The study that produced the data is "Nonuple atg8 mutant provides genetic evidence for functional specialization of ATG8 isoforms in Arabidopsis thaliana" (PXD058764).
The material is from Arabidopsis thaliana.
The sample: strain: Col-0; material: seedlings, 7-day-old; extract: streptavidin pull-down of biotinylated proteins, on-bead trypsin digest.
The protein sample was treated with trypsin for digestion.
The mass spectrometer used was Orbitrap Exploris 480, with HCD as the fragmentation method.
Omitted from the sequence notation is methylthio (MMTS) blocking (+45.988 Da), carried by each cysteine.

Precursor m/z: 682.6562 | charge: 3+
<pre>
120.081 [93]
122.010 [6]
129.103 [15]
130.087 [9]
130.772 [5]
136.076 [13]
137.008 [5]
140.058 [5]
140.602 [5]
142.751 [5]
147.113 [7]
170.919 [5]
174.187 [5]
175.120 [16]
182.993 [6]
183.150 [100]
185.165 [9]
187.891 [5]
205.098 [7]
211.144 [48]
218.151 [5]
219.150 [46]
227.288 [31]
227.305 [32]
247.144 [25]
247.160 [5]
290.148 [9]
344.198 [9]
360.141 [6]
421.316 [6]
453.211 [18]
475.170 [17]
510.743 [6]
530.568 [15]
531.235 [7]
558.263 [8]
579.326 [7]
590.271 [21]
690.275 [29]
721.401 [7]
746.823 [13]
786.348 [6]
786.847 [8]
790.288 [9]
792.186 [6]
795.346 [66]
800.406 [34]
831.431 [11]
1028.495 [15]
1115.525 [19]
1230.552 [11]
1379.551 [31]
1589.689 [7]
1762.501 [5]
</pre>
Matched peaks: y1 +R at 175.120, y2 +D at 290.148, y3 +Y at 453.211, y4 +H at 590.271, y6 +PL at 800.406, y9 +GGN at 1028.495, y10 +S at 1115.525, y10 2+ at 558.263, y11 +D at 1230.552, y12 +C at 1379.551, y12 2+ at 690.275, y13 2+ +L at 746.823, y14 +P at 1589.689, y14 2+ at 795.346, b2 +VF at 247.144, b3 +P at 344.198, y14-H2O 2+ at 786.348, a2 at 219.150, internal-PI-CO at 183.150, internal-PI at 211.144, internal-PLC at 360.141, internal-PLCD at 475.170, imm. F at 120.081, imm. Y at 136.076, y14-H2O 2+ iso1 at 786.847
Candidate sequences: {"VFPIPLCDSGGNPLHYDR": "99%"}
Chemical formula: C91H136N24O26S2
Mass error: -1.5 ppm
Intensity explained: 73%